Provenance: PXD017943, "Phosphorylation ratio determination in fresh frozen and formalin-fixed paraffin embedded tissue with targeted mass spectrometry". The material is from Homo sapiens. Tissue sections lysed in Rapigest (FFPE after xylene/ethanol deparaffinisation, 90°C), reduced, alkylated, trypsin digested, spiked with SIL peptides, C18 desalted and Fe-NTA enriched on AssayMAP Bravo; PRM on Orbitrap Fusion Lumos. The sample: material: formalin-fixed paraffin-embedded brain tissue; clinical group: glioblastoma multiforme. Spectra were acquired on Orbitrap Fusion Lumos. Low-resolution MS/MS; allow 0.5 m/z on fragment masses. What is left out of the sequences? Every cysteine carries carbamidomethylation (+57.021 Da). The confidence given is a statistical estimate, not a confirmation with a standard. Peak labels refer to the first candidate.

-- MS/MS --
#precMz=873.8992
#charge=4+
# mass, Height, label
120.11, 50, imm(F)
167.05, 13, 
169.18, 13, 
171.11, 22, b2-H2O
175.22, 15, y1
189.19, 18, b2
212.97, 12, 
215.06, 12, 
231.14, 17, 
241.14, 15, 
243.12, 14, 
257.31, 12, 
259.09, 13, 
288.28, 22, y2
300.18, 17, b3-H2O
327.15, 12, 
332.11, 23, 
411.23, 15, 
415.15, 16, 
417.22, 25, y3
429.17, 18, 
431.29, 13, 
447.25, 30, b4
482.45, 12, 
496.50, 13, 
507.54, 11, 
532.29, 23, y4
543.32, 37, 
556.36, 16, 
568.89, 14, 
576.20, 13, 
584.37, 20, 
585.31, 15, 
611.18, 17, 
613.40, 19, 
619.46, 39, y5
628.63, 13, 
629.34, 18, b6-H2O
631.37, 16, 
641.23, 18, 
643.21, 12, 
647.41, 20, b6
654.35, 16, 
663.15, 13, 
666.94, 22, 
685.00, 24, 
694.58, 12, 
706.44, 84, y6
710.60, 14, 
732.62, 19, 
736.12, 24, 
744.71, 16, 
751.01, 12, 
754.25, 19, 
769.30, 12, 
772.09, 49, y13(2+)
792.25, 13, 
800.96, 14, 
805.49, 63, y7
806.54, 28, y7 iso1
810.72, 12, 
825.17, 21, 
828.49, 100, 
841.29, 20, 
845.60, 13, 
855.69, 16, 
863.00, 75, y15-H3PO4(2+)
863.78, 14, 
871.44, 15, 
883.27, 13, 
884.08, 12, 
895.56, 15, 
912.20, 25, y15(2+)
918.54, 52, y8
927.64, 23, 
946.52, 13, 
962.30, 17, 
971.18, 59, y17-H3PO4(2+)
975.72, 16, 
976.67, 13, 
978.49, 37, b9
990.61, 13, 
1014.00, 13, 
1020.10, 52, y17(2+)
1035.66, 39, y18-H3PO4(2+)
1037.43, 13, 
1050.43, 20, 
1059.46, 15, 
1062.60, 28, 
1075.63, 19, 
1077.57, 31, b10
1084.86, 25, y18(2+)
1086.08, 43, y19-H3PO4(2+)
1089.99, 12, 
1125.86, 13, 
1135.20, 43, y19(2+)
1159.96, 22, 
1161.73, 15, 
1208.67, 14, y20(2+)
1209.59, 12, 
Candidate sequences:
1. STEESLSEDVFTESELS(ph)PIREELVSSDELR, very high
PTMs: phosphorylation on S17
Formula: C143H231N36O63P
Calculated monoisotopic mass: 3491.5716 Da
Bonds covered: 18 of 29
Species: Homo sapiens
Neutral mass: 3491.568 Da
Order not shown by the fragments: S1-T2, S5-L6, S7-D9, S14-E15, L16-S17, P18-E22